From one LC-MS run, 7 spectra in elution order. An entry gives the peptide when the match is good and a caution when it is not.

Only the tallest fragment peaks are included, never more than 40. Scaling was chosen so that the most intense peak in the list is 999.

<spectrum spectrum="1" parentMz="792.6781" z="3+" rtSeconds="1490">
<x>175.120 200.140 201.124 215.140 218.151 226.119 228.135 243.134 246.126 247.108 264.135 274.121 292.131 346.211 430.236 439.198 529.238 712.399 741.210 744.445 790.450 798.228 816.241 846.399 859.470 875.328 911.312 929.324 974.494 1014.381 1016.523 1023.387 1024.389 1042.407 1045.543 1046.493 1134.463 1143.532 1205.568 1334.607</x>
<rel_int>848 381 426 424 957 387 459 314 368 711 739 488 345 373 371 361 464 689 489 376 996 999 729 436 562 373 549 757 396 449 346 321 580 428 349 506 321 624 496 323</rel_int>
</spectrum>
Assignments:
ion	m/z
y2-H2O	200.140
y2-NH3	201.124
internal-LE-CO	215.140
y2	218.151
internal-LE	243.134
y7^2	430.236
internal-DRQE	529.238
y6	744.445
b6-H2O	798.228
b6	816.241
y7	859.470
b7-H2O	911.312
b7	929.324
y8	974.494
b16-H2O^2	1014.381
b16^2	1023.387
b8-H2O	1024.389
b8	1042.407
y9	1045.543
y10	1205.568
y11	1334.607
Shortlist:
1. [+57.0215]-EC[+57.0215]C[+57.0215]HGDLLEC[+57.0215]ADDRQELAK (weak)
2. EC[+57.0215]C[+57.0215]H[+57.0215]GDLLEC[+57.0215]ADDRQELAK (very weak)
3. E[+57.0215]C[+57.0215]C[+57.0215]HGDLLEC[+57.0215]ADDRQELAK (very weak)
Same sequence; the site is what is uncertain.

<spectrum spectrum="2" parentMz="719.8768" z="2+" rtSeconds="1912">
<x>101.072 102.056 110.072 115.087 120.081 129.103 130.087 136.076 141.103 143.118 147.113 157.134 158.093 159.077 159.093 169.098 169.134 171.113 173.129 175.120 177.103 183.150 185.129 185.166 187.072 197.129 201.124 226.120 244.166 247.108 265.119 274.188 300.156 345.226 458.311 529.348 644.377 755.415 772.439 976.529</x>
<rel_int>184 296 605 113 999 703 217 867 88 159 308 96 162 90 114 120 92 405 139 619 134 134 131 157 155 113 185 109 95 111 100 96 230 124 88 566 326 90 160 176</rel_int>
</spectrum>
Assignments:
ion	m/z
imm(Q)	101.072
imm(E)	102.056
imm(F)	120.081
imm(Y)	136.076
a2	143.118
internal-AL-CO	157.134
y1-NH3	158.093
internal-GE-CO	159.077
b2	171.113
y1	175.120
internal-AL	185.129
internal-GE	187.072
y2	274.188
b3	300.156
y3	345.226
y4	458.311
y5	529.348
y6	644.377
y7-NH3	755.415
y7	772.439
y9	976.529
Shortlist:
1. LGEYGFQN[+0.9840]ALAVR (very strong)
Precursor mass error: +9.6 ppm
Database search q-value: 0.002

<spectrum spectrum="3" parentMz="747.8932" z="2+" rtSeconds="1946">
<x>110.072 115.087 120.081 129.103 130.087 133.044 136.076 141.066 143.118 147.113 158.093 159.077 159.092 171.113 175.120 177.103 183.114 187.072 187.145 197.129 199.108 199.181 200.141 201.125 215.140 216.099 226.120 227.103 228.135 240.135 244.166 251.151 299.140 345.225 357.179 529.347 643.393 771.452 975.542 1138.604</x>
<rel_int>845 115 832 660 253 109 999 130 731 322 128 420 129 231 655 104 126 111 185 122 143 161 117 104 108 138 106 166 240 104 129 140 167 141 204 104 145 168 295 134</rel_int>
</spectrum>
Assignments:
ion	m/z
imm(F)	120.081
imm(Y)	136.076
a1	143.118
y1-NH3	158.093
internal-GE-CO	159.077
b1	171.113
y1	175.120
internal-GE	187.072
a2	200.141
b2	228.135
y3	345.225
b3	357.179
y5	529.347
y6	643.393
y7	771.452
y9	975.542
y10	1138.604
Shortlist:
1. [+57.0215]-LGEYGFQNALAVR (moderate)
2. LGE[+57.0215]YGFQNALAVR (very weak)
Same sequence; the site is what is uncertain.

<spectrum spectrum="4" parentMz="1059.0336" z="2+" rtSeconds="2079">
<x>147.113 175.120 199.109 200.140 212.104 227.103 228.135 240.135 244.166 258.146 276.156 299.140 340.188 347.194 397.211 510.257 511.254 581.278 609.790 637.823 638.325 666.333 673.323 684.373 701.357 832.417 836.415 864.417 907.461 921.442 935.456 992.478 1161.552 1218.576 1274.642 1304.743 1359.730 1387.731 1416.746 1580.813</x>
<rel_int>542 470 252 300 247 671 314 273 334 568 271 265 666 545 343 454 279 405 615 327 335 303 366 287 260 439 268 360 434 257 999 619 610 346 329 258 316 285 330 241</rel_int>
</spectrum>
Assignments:
ion	m/z
y1	147.113
y2-H2O	258.146
y2	276.156
y3	347.194
internal-PE[+57.0215]L	397.211
y4	510.257
internal-LYYA	511.254
b9^2	609.790
b10^2	666.333
y5	673.323
b5	701.357
b6	864.417
a7	907.461
b7	935.456
b9	1218.576
Shortlist:
1. RHPYFYAPE[+57.0215]LLYYAEK (weak)

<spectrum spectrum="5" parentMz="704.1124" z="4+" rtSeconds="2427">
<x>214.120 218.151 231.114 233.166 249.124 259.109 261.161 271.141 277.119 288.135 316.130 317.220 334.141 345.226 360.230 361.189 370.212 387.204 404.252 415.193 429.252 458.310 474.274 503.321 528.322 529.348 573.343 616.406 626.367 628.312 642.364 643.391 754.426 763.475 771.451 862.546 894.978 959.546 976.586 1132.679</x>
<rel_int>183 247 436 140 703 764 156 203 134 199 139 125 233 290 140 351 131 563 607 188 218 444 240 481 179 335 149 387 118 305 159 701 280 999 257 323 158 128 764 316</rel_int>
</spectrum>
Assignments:
ion	m/z
y3	345.226
y4	458.310
y5	529.348
y6-NH3	626.367
y6	643.391
y7-NH3	754.426
y7	771.451
Shortlist:
1. LVQQNC[+57.0215]ELFDKLGEYGFQNALAVR as its M+1 isotope (weak)
2. LVQQN[+0.9840]C[+57.0215]ELFDKLGEYGFQNALAVR (very weak)
A deamidated peptide is hard to tell from a heavier isotope of the unmodified one.

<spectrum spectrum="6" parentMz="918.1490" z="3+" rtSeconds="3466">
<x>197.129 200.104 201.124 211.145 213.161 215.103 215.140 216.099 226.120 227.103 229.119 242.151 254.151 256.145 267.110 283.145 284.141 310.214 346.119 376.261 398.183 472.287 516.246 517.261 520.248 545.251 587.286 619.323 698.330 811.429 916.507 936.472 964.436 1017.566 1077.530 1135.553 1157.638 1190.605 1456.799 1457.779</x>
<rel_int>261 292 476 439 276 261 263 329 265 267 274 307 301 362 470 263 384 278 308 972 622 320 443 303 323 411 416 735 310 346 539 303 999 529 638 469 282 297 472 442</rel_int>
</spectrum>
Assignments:
ion	m/z
internal-PVG	254.151
b2	267.110
internal-PLV	310.214
internal-C[+57.0215]GQ	346.119
internal-PWN	398.183
internal-PWNF	545.251
b11-NH3^2	587.286
b6	619.323
b9	964.436
y8	1017.566
b11	1190.605
Shortlist:
1. HEPVGVC[+57.0215]GQIIPWNFPLVMLMWK as its M+1 isotope (strong)
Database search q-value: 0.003

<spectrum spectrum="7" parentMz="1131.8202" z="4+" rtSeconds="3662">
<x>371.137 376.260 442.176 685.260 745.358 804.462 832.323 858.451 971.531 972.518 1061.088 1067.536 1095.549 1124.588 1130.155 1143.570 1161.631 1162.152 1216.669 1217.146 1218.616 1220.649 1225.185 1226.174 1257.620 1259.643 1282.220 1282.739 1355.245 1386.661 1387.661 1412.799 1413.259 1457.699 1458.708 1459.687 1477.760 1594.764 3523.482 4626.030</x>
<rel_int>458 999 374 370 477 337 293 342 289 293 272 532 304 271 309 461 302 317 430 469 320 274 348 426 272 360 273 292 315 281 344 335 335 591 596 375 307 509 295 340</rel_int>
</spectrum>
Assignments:
ion	m/z
y6	745.358
y7	858.451
y8	971.531
y20^2	1067.536
y10	1143.570
y11	1257.620
y12	1386.661
y12 13C	1387.661
y13	1457.699
y13 13C	1458.708
y14	1594.764
Shortlist:
1. DLYQVSNTELYEIFTC[+57.0215]LGELGAIAQVHAENGDIIAQEQNR as its M+2 isotope (weak)
2. DLYQVSN[+0.9840]TELYEIFTC[+57.0215]LGELGAIAQVHAENGDIIAQEQNR as its M+1 isotope (very weak)
A deamidated peptide is hard to tell from a heavier isotope of the unmodified one.

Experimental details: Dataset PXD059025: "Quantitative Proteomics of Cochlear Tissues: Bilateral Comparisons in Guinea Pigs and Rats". Organisms in this study: Rattus norvegicus and Cavia porcellus. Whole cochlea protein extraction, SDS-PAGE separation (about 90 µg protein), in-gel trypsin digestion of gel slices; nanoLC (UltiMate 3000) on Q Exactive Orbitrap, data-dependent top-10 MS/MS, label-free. Experimental condition: run type: fraction series; material: cochlea (whole tissue); health: healthy; extract: SDS-PAGE in-gel trypsin digest; fraction: gel slice 4. The digest was prepared with trypsin. The peptide ions were fragmented by HCD; the mass spectrometer was Q Exactive.